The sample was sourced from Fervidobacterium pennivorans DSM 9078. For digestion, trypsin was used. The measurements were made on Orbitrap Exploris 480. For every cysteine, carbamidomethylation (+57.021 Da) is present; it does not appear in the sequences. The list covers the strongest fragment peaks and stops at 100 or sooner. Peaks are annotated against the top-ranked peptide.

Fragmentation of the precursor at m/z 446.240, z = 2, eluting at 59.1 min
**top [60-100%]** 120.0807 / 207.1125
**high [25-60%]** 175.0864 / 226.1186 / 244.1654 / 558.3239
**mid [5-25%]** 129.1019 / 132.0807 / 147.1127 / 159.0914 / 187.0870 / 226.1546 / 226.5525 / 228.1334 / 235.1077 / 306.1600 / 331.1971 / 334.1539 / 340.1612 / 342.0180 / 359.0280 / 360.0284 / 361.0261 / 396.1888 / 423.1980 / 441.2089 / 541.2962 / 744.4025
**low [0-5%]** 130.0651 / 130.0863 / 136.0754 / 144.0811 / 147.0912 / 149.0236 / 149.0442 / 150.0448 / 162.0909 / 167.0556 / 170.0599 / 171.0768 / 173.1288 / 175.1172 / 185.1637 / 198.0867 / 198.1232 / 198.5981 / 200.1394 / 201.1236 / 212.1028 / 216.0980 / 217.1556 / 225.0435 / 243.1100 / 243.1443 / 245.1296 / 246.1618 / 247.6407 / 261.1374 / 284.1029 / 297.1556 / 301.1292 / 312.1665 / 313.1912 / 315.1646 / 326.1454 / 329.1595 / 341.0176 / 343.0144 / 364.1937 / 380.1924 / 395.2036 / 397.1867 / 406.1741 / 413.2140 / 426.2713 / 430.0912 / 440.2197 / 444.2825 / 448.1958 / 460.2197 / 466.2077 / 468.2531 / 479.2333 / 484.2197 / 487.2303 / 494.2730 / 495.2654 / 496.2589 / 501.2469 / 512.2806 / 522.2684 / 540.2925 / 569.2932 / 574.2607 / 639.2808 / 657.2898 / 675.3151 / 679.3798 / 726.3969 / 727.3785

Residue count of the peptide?
7 amino acid residues.

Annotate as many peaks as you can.
147.1127 (y1), 244.1654 (y2), 331.1971 (y3), 444.2825 (y4), 558.3239 (y5), 744.4025 (y6), 334.1539 (b2), 448.1958 (b3), 129.1019 (y1-H2O), 130.0863 (y1-NH3), 226.1546 (y2-H2O), 426.2713 (y4-H2O), 541.2962 (y5-NH3), 726.3969 (y6-H2O), 727.3785 (y6-NH3), 364.1937 (y6-NH3^2), 306.1600 (a2), 297.1556 (internal NLS-H2O), 315.1646 (internal NLS), 501.2469 (internal WNLS), 120.0807 (F immonium), 159.0914 (W immonium)

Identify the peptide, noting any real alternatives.
1. FWNLSPK	0.99